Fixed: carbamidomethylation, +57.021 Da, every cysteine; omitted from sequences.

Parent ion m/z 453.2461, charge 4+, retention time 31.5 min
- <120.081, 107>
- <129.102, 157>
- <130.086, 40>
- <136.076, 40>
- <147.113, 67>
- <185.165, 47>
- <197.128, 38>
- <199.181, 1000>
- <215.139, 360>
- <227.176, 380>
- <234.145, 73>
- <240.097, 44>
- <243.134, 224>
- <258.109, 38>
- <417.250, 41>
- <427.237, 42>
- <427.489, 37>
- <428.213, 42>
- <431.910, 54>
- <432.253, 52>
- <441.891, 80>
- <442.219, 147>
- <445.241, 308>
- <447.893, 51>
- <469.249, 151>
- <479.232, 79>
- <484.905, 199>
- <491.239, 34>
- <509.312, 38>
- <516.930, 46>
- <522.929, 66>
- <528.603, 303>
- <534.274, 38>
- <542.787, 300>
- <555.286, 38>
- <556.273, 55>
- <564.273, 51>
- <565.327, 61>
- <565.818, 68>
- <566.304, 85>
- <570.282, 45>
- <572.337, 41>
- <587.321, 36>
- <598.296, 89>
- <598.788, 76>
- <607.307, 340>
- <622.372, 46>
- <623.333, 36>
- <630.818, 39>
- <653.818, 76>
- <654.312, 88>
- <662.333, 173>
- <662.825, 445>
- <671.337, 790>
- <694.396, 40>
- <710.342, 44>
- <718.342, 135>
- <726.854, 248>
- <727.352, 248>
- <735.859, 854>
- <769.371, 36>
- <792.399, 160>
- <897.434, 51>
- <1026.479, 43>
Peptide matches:
- LLLEQEFARHQPNSK (prob. 99%)
Mods: none | Precursor error: +1.1 ppm
Fragment matches:
* 120.081 = imm F
* 129.102 = y1-H2O
* 130.086 = y1-NH3
* 147.113 = y1
* 199.181 = a2
* 215.139 = internal-LE-CO
* 227.176 = b2
* 234.145 = y2
* 240.097 = internal-EQ-H2O
* 243.134 = internal-LE
* 258.109 = internal-EQ
* 428.213 = y4-NH3
* 445.241 = y4
* 447.893 = y11^3+
* 469.249 = y8^2+
* 528.603 = y13^3+
* 534.274 = y9-NH3^2+
* 542.787 = y9^2+
* 555.286 = b14^3+
* 556.273 = y5-NH3
* 607.307 = y10^2+
* 662.333 = y11-H2O^2+
* 662.825 = y11-NH3^2+
* 671.337 = y11^2+
* 726.854 = y12-H2O^2+
* 727.352 = y12-NH3^2+
* 735.859 = y12^2+
* 792.399 = y13^2+

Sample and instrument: Sample details: run type: standard. Fragmentation was done with HCD. Sample: chemically synthesised peptides.